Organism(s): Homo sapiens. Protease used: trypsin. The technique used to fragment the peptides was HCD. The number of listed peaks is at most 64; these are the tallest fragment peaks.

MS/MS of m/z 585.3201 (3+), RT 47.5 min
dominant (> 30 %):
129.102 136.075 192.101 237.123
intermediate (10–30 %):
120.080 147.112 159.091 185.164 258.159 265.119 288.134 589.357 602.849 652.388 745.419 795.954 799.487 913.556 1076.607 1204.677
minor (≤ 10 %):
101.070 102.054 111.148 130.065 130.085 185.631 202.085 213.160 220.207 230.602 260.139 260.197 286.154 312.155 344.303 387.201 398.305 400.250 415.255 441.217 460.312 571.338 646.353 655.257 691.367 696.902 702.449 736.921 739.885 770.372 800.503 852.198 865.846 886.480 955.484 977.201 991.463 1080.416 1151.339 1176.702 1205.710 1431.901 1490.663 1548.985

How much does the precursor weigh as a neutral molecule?
1752.938 Da [(m/z − 1.00728) × 3].

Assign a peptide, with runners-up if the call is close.
1. YTWVKYNPLESLIK | 0.99

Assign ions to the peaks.
102.054 E immonium, 129.102 y1-H2O, 130.085 y1-NH3, 136.075 Y immonium, 147.112 y1, 159.091 W immonium, 237.123 a2, 258.159 int(WV-CO), 260.139 int(TW-CO), 260.197 y2, 265.119 b2, 286.154 int(WV), 288.134 int(TW), 387.201 int(TWV), 400.250 y7²⁺, 460.312 y4, 571.338 y5-H2O, 589.357 y5, 602.849 y10²⁺, 652.388 y11²⁺, 702.449 y6, 736.921 y12-NH3²⁺, 745.419 y12²⁺, 795.954 y13²⁺, 799.487 y7, 955.484 b7, 1076.607 y9, 1204.677 y10